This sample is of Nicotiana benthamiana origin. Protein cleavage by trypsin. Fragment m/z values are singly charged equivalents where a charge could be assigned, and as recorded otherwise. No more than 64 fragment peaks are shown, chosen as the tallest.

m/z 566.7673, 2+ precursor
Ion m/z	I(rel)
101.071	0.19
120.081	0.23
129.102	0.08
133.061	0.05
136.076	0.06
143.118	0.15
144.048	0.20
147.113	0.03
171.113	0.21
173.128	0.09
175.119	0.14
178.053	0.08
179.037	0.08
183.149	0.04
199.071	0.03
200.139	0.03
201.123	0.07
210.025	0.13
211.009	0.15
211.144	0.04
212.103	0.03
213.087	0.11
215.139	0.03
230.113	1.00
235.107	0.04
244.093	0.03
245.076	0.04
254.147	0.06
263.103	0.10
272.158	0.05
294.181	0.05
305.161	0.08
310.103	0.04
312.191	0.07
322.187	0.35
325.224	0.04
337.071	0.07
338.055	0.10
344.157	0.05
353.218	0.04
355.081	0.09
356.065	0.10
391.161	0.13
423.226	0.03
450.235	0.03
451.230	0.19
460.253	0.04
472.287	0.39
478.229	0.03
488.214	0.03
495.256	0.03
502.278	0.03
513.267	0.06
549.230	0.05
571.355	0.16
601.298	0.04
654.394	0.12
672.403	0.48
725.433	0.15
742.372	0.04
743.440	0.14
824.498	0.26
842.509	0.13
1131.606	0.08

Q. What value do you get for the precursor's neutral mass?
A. 1131.520 Da, obtained as 2 × (m/z − 1.00728).

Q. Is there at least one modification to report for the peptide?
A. Negative.

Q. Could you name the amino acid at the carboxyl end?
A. Asparagine, written N.

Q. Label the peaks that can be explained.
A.
Imm-Q 101.071
Imm-F 120.081
y1 133.061
y2-H2O 212.103
y2-NH3 213.087
y2 230.113
a2 235.107
b2 263.103
internal-PLT-H2O 294.181
internal-PLT 312.191
y3 344.157
b3 391.161
b4 488.214
internal-PLTSN 513.267
b5 601.298
y7 742.372

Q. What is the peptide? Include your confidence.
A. FDQPLTSNPN 0.99

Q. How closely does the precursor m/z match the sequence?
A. The calculated m/z comes out at 566.7671, for an error of +0.3 ppm.

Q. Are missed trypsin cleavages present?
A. Count: 0.

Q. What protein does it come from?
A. Cytochrome f (petA, Q3C1I8, Nicotiana sylvestris), residues 258 to 267.

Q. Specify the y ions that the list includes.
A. y1, y2, y3 and y7.